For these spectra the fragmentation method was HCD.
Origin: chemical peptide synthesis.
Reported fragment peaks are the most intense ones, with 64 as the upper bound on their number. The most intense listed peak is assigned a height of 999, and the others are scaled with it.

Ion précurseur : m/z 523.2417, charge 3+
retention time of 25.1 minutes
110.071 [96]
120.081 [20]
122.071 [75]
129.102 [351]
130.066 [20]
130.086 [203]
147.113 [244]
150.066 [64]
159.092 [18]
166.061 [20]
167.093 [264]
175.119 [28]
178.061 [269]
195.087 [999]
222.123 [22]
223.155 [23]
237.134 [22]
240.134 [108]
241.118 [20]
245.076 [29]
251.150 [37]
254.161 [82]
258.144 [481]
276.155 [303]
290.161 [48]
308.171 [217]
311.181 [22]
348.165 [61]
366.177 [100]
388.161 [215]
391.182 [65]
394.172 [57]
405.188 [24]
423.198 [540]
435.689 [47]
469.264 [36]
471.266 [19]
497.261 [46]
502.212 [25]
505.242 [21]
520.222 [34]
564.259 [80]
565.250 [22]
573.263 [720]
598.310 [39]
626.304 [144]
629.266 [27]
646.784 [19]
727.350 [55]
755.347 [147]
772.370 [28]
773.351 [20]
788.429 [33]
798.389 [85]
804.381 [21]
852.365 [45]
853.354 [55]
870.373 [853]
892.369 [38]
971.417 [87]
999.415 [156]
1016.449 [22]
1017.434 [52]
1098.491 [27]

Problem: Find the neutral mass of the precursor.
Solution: It is 1566.703 Da, since (m/z − 1.00728) × 3 gives that value.

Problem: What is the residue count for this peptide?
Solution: Its length is 13 residues.

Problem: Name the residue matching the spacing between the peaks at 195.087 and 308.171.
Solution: Gap: 113.084 | Match: leucine or isoleucine (L/I) | Residue mass: 113.084

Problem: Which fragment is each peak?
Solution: 147.113 [y(1) +K], 276.155 [y(2) +E], 391.182 [y(3) +D], 520.222 [y(4) +E], 892.369 [y(7) +GWE], 573.263 [y(9)++ +PR], 195.087 [b(2) +GH], 308.171 [b(3) +L], 423.198 [b(4) +D], 646.784 [b(11)++], 129.102 [y(1)-H2O], 130.086 [y(1)-NH3], 258.144 [y(2)-H2O], 130.066 [y(2)-NH3++], 502.212 [y(4)-H2O], 564.259 [y(9)-H2O++], 290.161 [b(3)-H2O], 405.188 [b(4)-H2O], 167.093 [a(2)], 223.155 [int(HL-CO)], 245.076 [int(ED)], 251.150 [int(HL)], 254.161 [int(PR)], 311.181 [int(PRG)], 366.177 [int(HLD)], 497.261 [int(PRGW)], 626.304 [int(PRGWE)], 755.347 [int(PRGWEE)], 110.071 [immonium H], 159.092 [immonium W]

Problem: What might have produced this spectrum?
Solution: GHLDPRGWEEDEK
Match confidence: very strong, 99%

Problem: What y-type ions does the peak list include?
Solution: y1, y2, y3, y4, y7 and y9.

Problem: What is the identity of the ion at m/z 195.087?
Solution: m/z 195.087 is labelled b(2), which refers to the first 2 residues (GH), charge 1+.

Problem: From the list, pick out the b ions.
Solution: b2, b3, b4 and b11.

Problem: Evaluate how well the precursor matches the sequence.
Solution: The calculated m/z is 523.2427, so the error is -1.9 ppm.